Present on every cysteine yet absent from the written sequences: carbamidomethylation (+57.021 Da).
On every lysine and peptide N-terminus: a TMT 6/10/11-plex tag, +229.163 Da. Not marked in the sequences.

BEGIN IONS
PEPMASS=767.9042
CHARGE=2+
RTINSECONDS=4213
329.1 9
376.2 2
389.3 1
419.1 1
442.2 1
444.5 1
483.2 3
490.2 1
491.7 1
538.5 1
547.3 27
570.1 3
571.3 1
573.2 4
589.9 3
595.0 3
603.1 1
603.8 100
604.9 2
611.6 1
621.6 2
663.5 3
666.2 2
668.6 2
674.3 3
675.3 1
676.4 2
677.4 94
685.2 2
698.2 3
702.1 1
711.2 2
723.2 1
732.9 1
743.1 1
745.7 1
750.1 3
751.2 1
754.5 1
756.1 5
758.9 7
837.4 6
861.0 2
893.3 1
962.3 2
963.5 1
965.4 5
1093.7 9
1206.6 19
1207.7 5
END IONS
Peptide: TLETYQQLFY (99%)
Modifications: only the fixed ones | Molecular formula: C70[13C]4H108N13[15N]O21 | Calculated monoisotopic mass: 1533.7918 Da | Intensity explained: 21% | Backbone bonds with an ion: 6 of 9 | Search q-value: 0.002 | Protein match: Ras GTPase-activating-like protein IQGAP2 (IQGAP2, Q13576) | Species: Homo sapiens | Termini: one end was not made by the enzyme | Residues whose order the peaks leave open: T1-E3, F9-Y10
Annotation:
b8+	1206.6
y2+	329.1
b7+	1093.7
p-H2O++	758.9
b5+	837.4
b6+	965.4
b8+ 13C	1207.7
b3+	573.2
y5+	698.2
y4+	570.1
b4+	674.3
y4+ 13C	571.3
b4+ 13C	675.3

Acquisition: Origin (species): Homo sapiens. Sample conditions: material: cells (streptavidin-enriched proximity-labeled proteins); genotype: doxycycline-inducible AT1R-APEX overexpression; extract: biotin-streptavidin enrichment; method: TMT multiplexed labeling, Orbitrap. Enzymatic digestion was performed using trypsin. Fragmentation used: CID. Expect fragment mass errors of up to 0.5 m/z.